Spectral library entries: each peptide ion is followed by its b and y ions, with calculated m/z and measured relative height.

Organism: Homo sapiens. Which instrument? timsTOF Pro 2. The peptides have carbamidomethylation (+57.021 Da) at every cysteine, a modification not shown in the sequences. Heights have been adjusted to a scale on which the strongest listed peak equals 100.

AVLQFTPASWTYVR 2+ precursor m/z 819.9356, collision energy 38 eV
284.197	29 <b3>
412.255	68 <b4>
437.251	29 <y3>
538.298	64 <y4>
559.324	33 <b5>
660.372	100 <b6>
724.378	5 <y5>
811.410	42 <y6>
882.447	12 <y7>
915.493	24 <b9>
979.500	57 <y8>
1080.547	42 <y9>
1101.573	30 <b10>
1202.620	19 <b11>
1227.616	25 <y10>
1355.674	11 <y11>
1468.758	25 <y12>

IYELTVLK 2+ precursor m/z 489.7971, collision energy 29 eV
260.197	52 <y2>
406.197	36 <b3>
460.313	32 <y4>
573.397	30 <y5>
702.440	100 <y6>
865.503	78 <y7>

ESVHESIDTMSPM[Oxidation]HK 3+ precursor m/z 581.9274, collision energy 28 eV
264.634	84 <y4++>
424.194	23 <y7++>
453.209	24 <b4>
499.725	100 <b9++>
528.260	81 <y4>
581.765	91 <y10++>
582.252	25 <b5>
615.292	24 <y5>
669.284	63 <b6>
714.816	30 <y12++>
746.332	57 <y6>
764.350	80 <y13++>
782.368	10 <b7>
847.380	40 <y7>
897.395	57 <b8>
998.443	50 <b9>
1129.483	39 <b10>

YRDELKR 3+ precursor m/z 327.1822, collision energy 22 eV
303.214	46 <y2>
320.172	39 <b2>
408.738	100 <y6++>
416.298	49 <y3>
435.199	81 <b3>
545.341	16 <y4>
564.241	60 <b4>
660.367	23 <y5>
677.325	26 <b5>